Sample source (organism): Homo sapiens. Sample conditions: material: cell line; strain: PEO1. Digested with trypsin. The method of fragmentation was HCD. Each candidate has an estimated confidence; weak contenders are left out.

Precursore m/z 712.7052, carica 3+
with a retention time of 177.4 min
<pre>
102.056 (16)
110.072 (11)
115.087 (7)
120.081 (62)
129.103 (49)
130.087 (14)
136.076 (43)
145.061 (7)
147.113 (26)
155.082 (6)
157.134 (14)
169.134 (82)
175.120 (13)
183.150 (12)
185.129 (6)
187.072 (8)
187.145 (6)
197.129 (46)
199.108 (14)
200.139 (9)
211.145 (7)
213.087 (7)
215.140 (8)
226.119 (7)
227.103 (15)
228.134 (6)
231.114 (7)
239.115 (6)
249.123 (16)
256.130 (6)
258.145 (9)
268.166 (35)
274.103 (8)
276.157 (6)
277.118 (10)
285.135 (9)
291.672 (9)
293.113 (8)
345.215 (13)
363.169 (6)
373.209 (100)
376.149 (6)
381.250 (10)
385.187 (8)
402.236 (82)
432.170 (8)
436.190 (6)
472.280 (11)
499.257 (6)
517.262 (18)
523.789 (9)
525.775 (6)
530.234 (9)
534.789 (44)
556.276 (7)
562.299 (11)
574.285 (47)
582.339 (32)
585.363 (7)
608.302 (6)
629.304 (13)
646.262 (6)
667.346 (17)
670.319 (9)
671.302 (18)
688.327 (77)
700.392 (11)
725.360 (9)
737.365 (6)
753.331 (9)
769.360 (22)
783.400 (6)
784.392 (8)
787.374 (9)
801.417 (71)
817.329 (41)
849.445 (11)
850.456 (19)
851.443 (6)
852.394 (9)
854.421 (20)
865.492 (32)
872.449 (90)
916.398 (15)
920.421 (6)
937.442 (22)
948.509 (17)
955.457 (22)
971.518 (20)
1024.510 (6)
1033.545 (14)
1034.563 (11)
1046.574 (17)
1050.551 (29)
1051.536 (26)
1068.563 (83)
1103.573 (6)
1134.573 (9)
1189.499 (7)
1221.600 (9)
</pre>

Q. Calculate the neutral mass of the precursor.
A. Subtract 1.00728 from the m/z and multiply the result by 3: 2135.094 Da.

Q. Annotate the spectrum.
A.
y1 +K: 147.113
y3 +PT: 345.215
y4 +G: 402.236
y5 +N[Deamidated]: 517.262
y6 +G: 574.285
y7 +N: 688.327
y8 +I: 801.417
y9 +A: 872.449
y10 +V: 971.518
y11 +P: 1068.563
y11^2: 534.789
b2 +AK: 200.139
b5 +NTF: 562.299
b6 +Y: 725.360
b8 +ET: 955.457
y1-H2O: 129.103
y1-NH3: 130.087
y5-H2O: 499.257
y6-H2O: 556.276
y7-H2O: 670.319
y7-NH3: 671.302
y8-H2O: 783.400
y8-NH3: 784.392
y11-H2O: 1050.551
y11-NH3: 1051.536
b8-H2O: 937.442
internal GP: 155.082
internal AI-CO: 157.134
internal PV-CO: 169.134
internal LP-CO: 183.150
internal AI: 185.129
internal TL-CO: 187.145
internal PV: 197.129
internal PT: 199.108
internal LP: 211.145
internal TL: 215.140
internal IN: 228.134
internal TF-H2O: 231.114
internal TF: 249.123
internal GPT: 256.130
internal PVA: 268.166
internal YE: 293.113
internal NTF: 363.169
internal LPVA: 381.250
imm(E): 102.056
imm(F): 120.081
imm(Y): 136.076

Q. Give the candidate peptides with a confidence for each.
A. AKNTFYETLPVAINGN[Deamidated]GPTK (99%)

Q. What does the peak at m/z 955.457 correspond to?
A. The annotation at m/z 955.457 is b8, which stands for the first 8 residues (AKNTFYET), charge 1+.